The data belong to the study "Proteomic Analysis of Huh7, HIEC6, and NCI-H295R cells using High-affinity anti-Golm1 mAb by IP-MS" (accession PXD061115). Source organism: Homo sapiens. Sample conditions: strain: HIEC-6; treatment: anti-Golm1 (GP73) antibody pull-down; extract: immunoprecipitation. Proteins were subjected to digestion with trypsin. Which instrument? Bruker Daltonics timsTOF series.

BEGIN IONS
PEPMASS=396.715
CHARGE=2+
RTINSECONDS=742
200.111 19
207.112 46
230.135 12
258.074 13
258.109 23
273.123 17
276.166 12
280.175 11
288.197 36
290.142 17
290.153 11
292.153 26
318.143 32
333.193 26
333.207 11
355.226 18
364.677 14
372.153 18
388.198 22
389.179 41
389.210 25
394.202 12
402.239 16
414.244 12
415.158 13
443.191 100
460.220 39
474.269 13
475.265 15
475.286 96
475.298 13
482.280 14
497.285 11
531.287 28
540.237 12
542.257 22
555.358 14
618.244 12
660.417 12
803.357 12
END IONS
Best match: [Delta:H(2)C(2)]-YQAAVSK (prob. 70%)
Precursor neutral mass: 791.415 Da
Fragment annotation: 290.15 -> a2; 318.14 -> b2; 333.21 -> y3; 372.15 -> b3-NH3; 388.20 -> p-NH3^2; 389.18 -> b3; 443.19 -> b4-NH3; 460.22 -> b4; 475.29 -> y5; 542.26 -> b5-NH3